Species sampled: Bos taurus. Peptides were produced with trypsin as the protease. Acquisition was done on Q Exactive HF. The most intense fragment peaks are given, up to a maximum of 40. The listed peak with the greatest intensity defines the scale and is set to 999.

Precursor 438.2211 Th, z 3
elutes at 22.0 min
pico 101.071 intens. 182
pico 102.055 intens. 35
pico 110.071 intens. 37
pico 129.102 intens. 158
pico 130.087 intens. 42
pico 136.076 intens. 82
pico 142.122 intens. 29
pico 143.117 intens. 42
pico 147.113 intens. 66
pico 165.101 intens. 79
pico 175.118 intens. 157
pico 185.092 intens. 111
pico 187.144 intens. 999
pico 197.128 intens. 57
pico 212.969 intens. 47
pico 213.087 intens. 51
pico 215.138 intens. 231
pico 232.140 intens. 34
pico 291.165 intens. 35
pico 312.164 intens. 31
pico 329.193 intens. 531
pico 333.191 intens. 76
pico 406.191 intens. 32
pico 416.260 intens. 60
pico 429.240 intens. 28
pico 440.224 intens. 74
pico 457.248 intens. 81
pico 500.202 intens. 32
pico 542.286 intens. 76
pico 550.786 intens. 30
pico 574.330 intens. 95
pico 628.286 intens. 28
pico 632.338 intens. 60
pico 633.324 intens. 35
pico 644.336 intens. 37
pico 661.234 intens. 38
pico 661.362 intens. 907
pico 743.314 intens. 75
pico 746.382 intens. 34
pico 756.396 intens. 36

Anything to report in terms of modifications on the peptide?
No, none.

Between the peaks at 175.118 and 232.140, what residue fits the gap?
Observed 57.022, residue mass 57.021, matched to glycine (G).

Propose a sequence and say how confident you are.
{"DPSEKDALQPGR": "99%"}

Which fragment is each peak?
* 101.071 = immonium Q
* 102.055 = immonium E
* 165.101 = y3^2
* 175.118 = y1
* 185.092 = a2
* 213.087 = b2
* 232.140 = y2
* 312.164 = y3-NH3
* 329.193 = y3
* 440.224 = y4-NH3
* 457.248 = y4
* 550.786 = y10^2
* 743.314 = b7
* 756.396 = y7

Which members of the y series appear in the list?
y1, y2, y3, y4, y7 and y10.

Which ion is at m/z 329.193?
The signal at m/z 329.193 is annotated y3: the last 3 residues (PGR), charge 1+.

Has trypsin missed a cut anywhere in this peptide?
The chain stayed uncut after K5, which makes 1.

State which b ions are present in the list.
b2 and b7.